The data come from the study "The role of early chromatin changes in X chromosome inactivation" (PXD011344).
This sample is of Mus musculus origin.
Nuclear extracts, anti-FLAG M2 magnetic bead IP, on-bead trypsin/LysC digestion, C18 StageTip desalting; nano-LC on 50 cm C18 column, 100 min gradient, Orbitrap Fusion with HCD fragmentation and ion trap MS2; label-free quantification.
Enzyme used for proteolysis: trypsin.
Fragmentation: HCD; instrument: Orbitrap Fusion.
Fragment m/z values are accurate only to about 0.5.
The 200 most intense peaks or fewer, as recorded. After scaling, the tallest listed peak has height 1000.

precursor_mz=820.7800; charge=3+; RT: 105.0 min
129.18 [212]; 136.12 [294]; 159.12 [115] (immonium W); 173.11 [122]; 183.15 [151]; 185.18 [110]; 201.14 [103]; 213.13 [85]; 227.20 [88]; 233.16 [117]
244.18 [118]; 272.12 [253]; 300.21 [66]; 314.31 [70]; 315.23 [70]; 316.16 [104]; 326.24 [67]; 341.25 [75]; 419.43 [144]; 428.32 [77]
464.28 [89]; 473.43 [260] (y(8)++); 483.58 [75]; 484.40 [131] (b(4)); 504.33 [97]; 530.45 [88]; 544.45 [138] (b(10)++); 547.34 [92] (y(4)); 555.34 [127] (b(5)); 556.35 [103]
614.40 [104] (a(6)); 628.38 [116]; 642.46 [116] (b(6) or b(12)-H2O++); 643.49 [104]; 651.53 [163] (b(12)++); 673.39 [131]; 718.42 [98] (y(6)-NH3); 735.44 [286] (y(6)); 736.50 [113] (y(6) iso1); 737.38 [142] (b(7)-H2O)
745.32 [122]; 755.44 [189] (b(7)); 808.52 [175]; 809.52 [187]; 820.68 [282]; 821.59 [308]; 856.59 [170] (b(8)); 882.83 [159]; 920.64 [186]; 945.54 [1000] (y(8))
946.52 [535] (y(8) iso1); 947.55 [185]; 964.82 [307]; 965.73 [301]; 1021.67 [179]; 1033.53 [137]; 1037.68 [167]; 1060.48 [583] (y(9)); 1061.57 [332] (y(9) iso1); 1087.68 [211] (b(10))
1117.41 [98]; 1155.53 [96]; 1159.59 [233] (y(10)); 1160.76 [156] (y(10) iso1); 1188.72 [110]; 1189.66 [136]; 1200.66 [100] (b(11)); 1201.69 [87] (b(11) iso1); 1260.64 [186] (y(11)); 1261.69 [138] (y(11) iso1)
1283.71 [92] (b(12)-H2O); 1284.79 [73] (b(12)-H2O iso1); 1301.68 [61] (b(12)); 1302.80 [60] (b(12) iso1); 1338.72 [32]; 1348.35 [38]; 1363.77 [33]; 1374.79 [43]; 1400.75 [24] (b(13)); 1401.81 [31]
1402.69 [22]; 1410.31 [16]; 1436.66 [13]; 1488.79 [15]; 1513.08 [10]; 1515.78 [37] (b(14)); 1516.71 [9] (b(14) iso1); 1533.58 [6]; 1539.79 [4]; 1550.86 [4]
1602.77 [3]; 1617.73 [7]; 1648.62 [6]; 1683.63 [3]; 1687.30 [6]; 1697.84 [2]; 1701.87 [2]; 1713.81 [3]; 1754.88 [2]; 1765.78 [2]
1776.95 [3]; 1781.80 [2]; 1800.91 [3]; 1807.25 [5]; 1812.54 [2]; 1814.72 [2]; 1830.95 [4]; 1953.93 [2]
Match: KELLASLTQCLTVDPLSTSVWR (confidence 99%)
Calculated monoisotopic mass: 2459.3094 Da
Precursor mass error: +3.6 ppm
Cleavages seen: 11 of 21
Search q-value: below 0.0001
Protein: Transmembrane protein 214 (Tmem214, Q8BM55)
Observed mass: 2459.318 Da
Order not shown by the fragments: K1-L4, S6-L7, Q9-C10, P15-L16, S17-T18, S19-R22